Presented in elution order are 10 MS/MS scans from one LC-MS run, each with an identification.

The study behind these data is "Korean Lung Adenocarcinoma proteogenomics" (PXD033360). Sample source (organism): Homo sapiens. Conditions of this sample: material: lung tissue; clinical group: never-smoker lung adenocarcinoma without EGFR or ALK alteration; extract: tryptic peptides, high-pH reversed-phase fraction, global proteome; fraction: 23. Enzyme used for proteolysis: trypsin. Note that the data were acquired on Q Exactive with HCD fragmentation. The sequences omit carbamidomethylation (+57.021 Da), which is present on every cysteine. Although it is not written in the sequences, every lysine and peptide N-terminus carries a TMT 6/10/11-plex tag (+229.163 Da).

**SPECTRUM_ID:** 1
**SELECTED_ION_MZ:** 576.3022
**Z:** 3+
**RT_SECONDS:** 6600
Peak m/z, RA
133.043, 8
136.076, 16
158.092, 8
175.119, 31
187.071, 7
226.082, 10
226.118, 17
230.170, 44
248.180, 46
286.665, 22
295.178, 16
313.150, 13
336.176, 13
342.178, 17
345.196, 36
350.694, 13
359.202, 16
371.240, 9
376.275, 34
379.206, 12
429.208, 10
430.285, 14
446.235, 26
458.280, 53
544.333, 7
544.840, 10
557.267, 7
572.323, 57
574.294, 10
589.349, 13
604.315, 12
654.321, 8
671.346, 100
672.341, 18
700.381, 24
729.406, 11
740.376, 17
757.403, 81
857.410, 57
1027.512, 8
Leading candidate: DLNQGIGEPQSPSR (confidence 99%)
Formula: C69[13C]4H120N21[15N]O26
Bonds covered: 11 of 13
Peak annotations: y1-NH3 (158.09), y1 (175.12), GE internal (187.07), PQ internal (226.12), whole tag (230.17), PQS internal (313.15), y6++ (336.18), y3-NH3 (342.18), b1 (345.20), y3 (359.20), y8++ (429.21), a2 (430.29), y4 (446.24), b2 (458.28), a3 (544.33), y5-NH3 (557.27), b3 (572.32), y5 (574.29), y6-NH3 (654.32), y6 (671.35), b4 (700.38), a5 (729.41), b5-NH3 (740.38), b5 (757.40), y8 (857.41), y10 (1027.51)

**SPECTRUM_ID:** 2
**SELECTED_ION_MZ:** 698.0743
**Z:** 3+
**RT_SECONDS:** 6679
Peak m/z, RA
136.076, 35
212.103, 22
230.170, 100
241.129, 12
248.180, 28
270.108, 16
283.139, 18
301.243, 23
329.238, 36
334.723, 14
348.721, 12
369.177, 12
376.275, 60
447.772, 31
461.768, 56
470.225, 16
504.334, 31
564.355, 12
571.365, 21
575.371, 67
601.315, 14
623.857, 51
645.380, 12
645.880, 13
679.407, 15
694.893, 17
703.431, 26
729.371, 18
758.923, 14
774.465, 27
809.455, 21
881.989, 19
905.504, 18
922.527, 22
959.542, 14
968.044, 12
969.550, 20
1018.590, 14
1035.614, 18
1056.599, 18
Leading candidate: VPRNPELPNAAQAQK via the M+1 peak (confidence 99%)
Formula: C86[13C]8H157N25[15N]2O26
Bonds covered: 11 of 14
Peak annotations: NP internal (212.10), whole tag (230.17), PNA internal (283.14), a1 (301.24), b1 (329.24), b4++ (348.72), y1 (376.28), b6++ (461.77), y2 (504.33), y3 (575.37), b9++ (623.86), b4-NH3 (679.41), b11++ (694.89), y4 (703.43), b12++ (758.92), y5 (774.47), y14++ (881.99), b6-NH3 (905.50), b6 (922.53), y7 (959.54), b7-NH3 (1018.59), b7 (1035.61), y8 (1056.60)

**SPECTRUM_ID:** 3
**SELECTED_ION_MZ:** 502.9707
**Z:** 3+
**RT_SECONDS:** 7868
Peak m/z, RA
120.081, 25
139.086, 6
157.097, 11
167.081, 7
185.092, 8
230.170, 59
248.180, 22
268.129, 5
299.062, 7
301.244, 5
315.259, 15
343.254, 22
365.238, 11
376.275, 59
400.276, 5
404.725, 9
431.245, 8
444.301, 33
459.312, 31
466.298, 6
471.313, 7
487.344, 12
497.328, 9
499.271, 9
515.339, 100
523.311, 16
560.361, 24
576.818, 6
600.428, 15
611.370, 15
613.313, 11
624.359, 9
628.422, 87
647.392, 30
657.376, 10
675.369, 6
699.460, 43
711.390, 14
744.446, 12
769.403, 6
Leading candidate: ITALAPSTM[+15.9949]K (confidence 99%)
Formula: C61[13C]8H121N13[15N]2O19S
Bonds covered: 9 of 9
Peak annotations: PS-CO internal (157.10), PS-H2O internal (167.08), PS internal (185.09), whole tag (230.17), a1 (315.26), b1 (343.25), y1 (376.28), y5++ (404.73), b2 (444.30), y2-CH4SO (459.31), a3 (487.34), b3-H2O (497.33), b3 (515.34), y2 (523.31), y3-CH4SO (560.36), a4 (600.43), y3 (624.36), b4 (628.42), y4-CH4SO (647.39), b5 (699.46), y4 (711.39), y5-CH4SO (744.45)

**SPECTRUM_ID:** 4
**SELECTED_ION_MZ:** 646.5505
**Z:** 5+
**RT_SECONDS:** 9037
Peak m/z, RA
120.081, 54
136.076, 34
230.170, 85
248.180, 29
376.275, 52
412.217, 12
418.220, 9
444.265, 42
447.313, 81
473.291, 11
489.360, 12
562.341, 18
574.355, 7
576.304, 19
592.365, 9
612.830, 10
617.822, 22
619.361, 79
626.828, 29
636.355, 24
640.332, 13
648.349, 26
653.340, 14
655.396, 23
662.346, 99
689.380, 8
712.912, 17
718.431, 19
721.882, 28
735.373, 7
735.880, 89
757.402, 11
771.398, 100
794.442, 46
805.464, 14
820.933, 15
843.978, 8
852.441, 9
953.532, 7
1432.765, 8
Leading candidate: VDLRDHGETAFAVYDKFSVGDAK via the M+1 peak (confidence 99%)
Formula: C137[13C]12H230N33[15N]3O43
Bonds covered: 15 of 22
Peak annotations: F immonium (120.08), Y immonium (136.08), whole tag (230.17), y1 (376.28), b9+++ (418.22), b2 (444.27), y2 (447.31), DK internal (473.29), y3 (562.34), KFS-H2O internal (574.36), b8++ (576.30), KFS internal (592.37), b9-H2O++ (617.82), y4 (619.36), b9++ (626.83), YDK internal (636.36), b10-H2O++ (653.34), y8++ (655.40), b10++ (662.35), y9++ (712.91), y5 (718.43), b11++ (735.88), b12++ (771.40), y10++ (794.44), y6 (805.46), b13++ (820.93), y11++ (843.98)

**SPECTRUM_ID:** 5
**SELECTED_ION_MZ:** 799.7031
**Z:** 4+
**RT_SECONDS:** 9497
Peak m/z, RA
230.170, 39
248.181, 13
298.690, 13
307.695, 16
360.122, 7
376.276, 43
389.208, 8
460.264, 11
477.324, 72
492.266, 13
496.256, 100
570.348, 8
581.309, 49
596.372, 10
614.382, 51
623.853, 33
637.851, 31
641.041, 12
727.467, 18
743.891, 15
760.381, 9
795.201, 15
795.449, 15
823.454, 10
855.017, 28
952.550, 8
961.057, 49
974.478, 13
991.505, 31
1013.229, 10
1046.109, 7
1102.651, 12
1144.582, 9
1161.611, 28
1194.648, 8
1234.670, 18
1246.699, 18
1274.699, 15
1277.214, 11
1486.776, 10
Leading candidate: FDREVDIGIPDATGRLEILQIHTK via the M+1 peak (confidence 90%)
Formula: C137[13C]8H238N36[15N]2O42
Bonds covered: 11 of 23
Peak annotations: whole tag (230.17), y3-H2O++ (298.69), y3++ (307.70), y1 (376.28), b4++ (389.21), y2 (477.32), b2 (492.27), b6++ (496.26), y13+++ (570.35), b8++ (581.31), y3-H2O (596.37), y3 (614.38), b9++ (637.85), y15+++ (641.04), y4 (727.47), b11++ (743.89), b4-NH3 (760.38), p-NH3++++ (795.20), p-NH3++++ 13C (795.45), b20+++ (823.45), y13++ (855.02), y15-NH3++ (952.55), y15++ (961.06), b6-NH3 (974.48), b6 (991.51), y17++ (1046.11), y18++ (1102.65), b8-NH3 (1144.58), b8 (1161.61), b20++ (1234.67), a9 (1246.70), b9 (1274.70), b11 (1486.78)

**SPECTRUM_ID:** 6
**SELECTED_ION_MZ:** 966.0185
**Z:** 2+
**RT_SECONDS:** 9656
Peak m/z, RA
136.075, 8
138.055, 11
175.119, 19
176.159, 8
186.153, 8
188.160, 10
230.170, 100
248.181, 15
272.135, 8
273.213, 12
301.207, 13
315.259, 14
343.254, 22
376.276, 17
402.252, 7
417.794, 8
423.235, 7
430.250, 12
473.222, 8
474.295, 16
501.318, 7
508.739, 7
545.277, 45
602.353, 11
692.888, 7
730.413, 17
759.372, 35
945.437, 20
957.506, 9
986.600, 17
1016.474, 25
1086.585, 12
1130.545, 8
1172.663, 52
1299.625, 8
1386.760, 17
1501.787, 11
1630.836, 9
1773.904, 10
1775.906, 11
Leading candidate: AEDVDGEALSTLVLNR (confidence 99%)
Formula: C79[13C]4H140N21[15N]O30
Bonds covered: 8 of 15
Peak annotations: y1 (175.12), whole tag (230.17), y2-NH3 (272.14), a1 (273.21), b1 (301.21), b2 (430.25), y4 (501.32), b3 (545.28), b5 (759.37), b7 (945.44), p-NH3++ (957.51), y9 (986.60), b8 (1016.47), y11 (1172.66), b11-H2O (1299.63), y13 (1386.76), y14 (1501.79), y15 (1630.84)

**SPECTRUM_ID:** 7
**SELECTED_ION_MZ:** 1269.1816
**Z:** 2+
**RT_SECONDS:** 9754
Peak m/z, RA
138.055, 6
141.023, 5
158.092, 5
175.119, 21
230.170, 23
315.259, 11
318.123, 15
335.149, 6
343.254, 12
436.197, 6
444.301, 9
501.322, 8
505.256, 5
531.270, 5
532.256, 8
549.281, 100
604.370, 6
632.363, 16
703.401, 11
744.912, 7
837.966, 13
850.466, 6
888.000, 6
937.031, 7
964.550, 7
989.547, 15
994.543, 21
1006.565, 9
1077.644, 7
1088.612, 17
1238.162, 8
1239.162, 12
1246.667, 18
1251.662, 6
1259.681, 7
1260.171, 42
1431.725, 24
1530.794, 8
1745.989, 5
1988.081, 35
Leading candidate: LTGMAFRVPTANVSVVDLTCR via the M+1 peak (confidence 99%)
Formula: C107[13C]4H187N30[15N]O32S2
Bonds covered: 15 of 20
Peak annotations: y1-NH3 (158.09), y1 (175.12), whole tag (230.17), a1 (315.26), y2-NH3 (318.12), y2 (335.15), b1 (343.25), y3 (436.20), b2 (444.30), b3 (501.32), y4-H2O (531.27), y4-NH3 (532.26), y4 (549.28), a4 (604.37), b4 (632.36), b5 (703.40), b12++ (744.91), b14++ (837.97), b6 (850.47), b16++ (937.03), b7-NH3 (989.55), b17++ (994.54), b7 (1006.57), b8-NH3 (1088.61), p-H2O++ (1259.68), p-NH3++ (1260.17), y13 (1431.73), y14 (1530.79), b17 (1988.08)

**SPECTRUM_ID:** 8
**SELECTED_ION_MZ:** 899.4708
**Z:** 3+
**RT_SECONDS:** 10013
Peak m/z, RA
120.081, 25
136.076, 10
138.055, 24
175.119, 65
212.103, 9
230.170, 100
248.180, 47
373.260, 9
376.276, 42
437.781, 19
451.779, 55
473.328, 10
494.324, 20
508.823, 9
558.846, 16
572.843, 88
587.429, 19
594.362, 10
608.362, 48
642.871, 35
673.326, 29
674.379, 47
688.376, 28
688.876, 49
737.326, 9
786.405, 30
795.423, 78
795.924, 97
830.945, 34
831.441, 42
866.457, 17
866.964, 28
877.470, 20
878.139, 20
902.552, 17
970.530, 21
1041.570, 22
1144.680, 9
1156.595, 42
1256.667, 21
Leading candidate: KWELEACVDAALLATQM[+15.9949]DR via the M+2 peak (confidence 99%)
Formula: C111[13C]8H194N28[15N]2O36S2
Bonds covered: 10 of 18
Peak annotations: y1 (175.12), whole tag (230.17), b3++ (451.78), b5++ (572.84), b1 (587.43), b6++ (608.36), y6-CH4SO (673.33), b7++ (688.38), b7++ 13C (688.88), y6 (737.33), b9++ (795.42), b9++ 13C (795.92), b10++ (830.95), b10++ 13C (831.44), b11++ (866.46), b11++ 13C (866.96), p-CH4SO+++ (877.47), b3 (902.55), y9-CH4SO (970.53), y10-CH4SO (1041.57), b5 (1144.68), y11-CH4SO (1156.60)

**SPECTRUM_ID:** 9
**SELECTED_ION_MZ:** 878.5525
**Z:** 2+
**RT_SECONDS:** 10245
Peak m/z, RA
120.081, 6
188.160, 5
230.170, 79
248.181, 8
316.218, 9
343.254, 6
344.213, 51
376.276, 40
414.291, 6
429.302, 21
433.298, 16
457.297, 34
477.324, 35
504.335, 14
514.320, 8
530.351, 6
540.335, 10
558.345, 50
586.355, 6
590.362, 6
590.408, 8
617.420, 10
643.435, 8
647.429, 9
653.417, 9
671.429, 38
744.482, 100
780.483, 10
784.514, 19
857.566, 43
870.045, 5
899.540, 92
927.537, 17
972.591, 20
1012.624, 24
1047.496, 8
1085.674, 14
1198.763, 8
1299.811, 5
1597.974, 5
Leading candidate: NLTLIDLPGITK (confidence 99%)
Formula: C75[13C]8H144N16[15N]2O22
Bonds covered: 11 of 11
Peak annotations: whole tag (230.17), a1 (316.22), b1 (344.21), y1 (376.28), a2 (429.30), b2 (457.30), y2 (477.32), a3 (530.35), b3-H2O (540.34), b3 (558.35), y3 (590.41), a4 (643.44), y4 (647.43), b4-H2O (653.42), b4 (671.43), y5 (744.48), b5 (784.51), y6 (857.57), p-NH3++ (870.05), b6 (899.54), y7 (972.59), b7 (1012.62), y8 (1085.67), y9 (1198.76), y10 (1299.81)

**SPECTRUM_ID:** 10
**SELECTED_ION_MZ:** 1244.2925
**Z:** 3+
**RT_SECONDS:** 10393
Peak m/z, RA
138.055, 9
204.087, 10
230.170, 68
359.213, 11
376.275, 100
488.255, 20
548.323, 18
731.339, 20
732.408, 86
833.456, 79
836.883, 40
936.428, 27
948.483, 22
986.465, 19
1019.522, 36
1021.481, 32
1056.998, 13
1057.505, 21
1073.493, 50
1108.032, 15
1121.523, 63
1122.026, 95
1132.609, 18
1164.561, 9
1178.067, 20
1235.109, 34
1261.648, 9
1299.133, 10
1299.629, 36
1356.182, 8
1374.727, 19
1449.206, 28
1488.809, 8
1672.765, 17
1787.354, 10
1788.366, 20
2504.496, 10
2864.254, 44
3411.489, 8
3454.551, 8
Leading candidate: EEGGENLDQAREDAQVAAEILEIADTPSGDK via the M+2 peak (confidence 99%)
Formula: C150[13C]8H256N40[15N]2O61
Bonds covered: 18 of 30
Peak annotations: whole tag (230.17), b1 (359.21), y1 (376.28), b2 (488.26), y3 (548.32), b5 (731.34), y5 (732.41), y6 (833.46), b13++ (836.88), b15++ (936.43), y7 (948.48), y8 (1019.52), b17++ (1021.48), b18++ (1057.00), b18++ 13C (1057.51), b8 (1073.49), b19++ (1121.52), b19++ 13C (1122.03), y9 (1132.61), b20++ (1178.07), y10 (1261.65), b22++ (1299.13), b22++ 13C (1299.63), y11 (1374.73), b13 (1672.77)